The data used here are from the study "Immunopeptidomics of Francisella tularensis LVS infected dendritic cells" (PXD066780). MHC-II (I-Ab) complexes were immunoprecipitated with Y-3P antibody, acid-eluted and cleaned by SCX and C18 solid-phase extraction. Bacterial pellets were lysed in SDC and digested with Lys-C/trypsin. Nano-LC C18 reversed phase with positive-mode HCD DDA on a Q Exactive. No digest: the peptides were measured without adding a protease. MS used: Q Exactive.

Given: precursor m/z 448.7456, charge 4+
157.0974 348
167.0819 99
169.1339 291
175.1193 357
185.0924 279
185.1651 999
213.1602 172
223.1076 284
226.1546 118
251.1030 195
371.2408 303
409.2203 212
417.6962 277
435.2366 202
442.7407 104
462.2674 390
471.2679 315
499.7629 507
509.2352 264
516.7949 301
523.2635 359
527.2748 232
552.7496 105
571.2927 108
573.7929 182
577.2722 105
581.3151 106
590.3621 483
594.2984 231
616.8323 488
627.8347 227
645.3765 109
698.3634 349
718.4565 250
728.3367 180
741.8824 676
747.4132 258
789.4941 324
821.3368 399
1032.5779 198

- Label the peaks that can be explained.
  462.2674 is y4 | 590.3621 is y5 | 718.4565 is y6 | 789.4941 is y7 | 1032.5779 is y9 | 516.7949 is y9++ | 581.3151 is y10++ | 616.8323 is y11++ | 698.3634 is y12++ | 741.8824 is y13++ | 527.2748 is y14+++ | 213.1602 is b2 | 185.1651 is a2 | 157.0974 is PS-CO internal | 167.0819 is PS-H2O internal | 185.0924 is PS internal | 223.1076 is SY-CO internal | 251.1030 is SY internal

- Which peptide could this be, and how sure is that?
  LVPSYAENEAKKSRSL, 99%

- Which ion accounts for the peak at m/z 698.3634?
  Assignment for m/z 698.3634: y12++, i.e. the last 12 residues (YAENEAKKSRSL), charge 2+.

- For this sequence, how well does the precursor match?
  We calculate m/z 448.7454, so the error is +0.4 ppm.